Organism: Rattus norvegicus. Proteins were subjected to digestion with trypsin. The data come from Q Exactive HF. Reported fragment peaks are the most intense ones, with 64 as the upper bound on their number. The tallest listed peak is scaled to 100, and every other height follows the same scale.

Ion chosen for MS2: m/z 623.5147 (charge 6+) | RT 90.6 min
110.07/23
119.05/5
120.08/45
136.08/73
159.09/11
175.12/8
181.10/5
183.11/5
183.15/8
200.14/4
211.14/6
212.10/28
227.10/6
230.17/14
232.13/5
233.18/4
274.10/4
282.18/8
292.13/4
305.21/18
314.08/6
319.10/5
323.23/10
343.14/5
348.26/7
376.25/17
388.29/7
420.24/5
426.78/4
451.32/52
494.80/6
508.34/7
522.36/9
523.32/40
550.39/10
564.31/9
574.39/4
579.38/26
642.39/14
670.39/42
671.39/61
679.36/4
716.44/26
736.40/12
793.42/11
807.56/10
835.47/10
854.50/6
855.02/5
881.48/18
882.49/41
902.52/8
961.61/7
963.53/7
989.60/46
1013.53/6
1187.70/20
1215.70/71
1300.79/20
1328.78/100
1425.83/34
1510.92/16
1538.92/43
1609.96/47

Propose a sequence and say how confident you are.
(+304.21)-DK(+304.21)HPELPLAVYQVSGEFAMLWHGAK(+304.21) - 99%

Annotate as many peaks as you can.
451.32 y1, 522.36 y2, 579.38 y3, 716.44 y4, 902.52 y5, 420.24 b1, 426.78 b2^2, 989.60 b3, 1215.70 b5, 1328.78 b6, 1425.83 b7, 1538.92 b8, 1609.96 b9, 855.02 b10^2, 961.61 a3, 1187.70 a5, 1300.79 a6, 1510.92 a8, 183.15 int(LP-CO), 211.14 int(LP), 227.10 int(PE), 274.10 int(SGE), 282.18 int(PLA), 292.13 int(YQ), 110.07 imm(H), 120.08 imm(F), 136.08 imm(Y), 159.09 imm(W), 305.21 intact tag

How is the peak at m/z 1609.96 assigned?
Peak at m/z 1609.96, assigned b9: the first 9 residues (DKHPELPLA), charge 1+.

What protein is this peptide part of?
Delta-aminolevulinic acid dehydratase (Alad, P06214), residues 266 to 290.

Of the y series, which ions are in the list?
y1, y2, y3, y4 and y5.